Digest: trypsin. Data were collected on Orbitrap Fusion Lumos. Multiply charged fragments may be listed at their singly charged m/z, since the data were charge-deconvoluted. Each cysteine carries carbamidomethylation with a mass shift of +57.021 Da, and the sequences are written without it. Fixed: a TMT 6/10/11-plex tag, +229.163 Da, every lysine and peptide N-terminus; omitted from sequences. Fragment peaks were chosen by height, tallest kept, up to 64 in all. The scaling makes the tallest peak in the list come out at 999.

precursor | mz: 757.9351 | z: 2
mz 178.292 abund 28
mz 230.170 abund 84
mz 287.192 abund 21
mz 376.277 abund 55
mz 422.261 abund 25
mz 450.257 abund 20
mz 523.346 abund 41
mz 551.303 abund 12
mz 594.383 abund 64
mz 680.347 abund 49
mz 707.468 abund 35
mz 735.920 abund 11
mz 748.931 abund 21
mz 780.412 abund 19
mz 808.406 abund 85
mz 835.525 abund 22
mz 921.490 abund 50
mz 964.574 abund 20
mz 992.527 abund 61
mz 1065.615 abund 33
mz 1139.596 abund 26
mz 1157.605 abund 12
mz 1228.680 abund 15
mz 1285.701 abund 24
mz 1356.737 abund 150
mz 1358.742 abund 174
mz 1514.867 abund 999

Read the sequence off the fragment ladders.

A precursor at m/z 757.9351 with charge 2+ means a neutral mass of 1513.856 Da.

Reading the y ions from the C-terminus, with water plus a proton (19.018) as the start:
y1 376.277: +357.259 = K(+229.16)
y2 523.346: +147.069 = F
y3 594.383: +71.037 = A
y4 707.468: +113.085 = L/I
y5 835.525: +128.057 = Q
y6 964.574: +129.049 = maybe E
y7 1065.615: +101.041 = T
y8 1228.680: +163.065 = Y
MH+ exceeds the last y ion by 286.18, corresponding to G with the terminal +229.16

We read the b series from the N-terminus, starting from a proton (1.007):
b1 287.192: +286.185 = G with the terminal +229.16
b2 450.257: +163.065 = Y
b3 551.303: +101.046 = T
b4 680.347: +129.044 = maybe E
b5 808.406: +128.059 = Q
b6 921.490: +113.084 = L/I
b7 992.527: +71.037 = A
b8 1139.596: +147.069 = F
From the final b ion to the full peptide (MH+, water subtracted): 357.26 = K(+229.16)

Result: GYT<gap 129.044>QLAFK, incomplete where a mass is shown. L stands for leucine or isoleucine, which have the same mass.

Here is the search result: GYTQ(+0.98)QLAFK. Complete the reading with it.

Gap 129.044 -> Q(+0.98) (129.043)
Its calculated mass is 1513.855 Da, and the precursor gives 1513.856.

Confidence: almost certain, 99%
Labelled peaks:
whole tag 230.170
b1+ 287.192
y1+ 376.277
a2+ 422.261
b2+ 450.257
y2+ 523.346
b3+ 551.303
y3+ 594.383
b4+ 680.347
y4+ 707.468
precursor-H2O++ 748.931
a5+ 780.412
b5+ 808.406
y5+ 835.525
b6+ 921.490
y6+ 964.574
b7+ 992.527
y7+ 1065.615
b8+ 1139.596
y8+ 1228.680
precursor+ 1514.867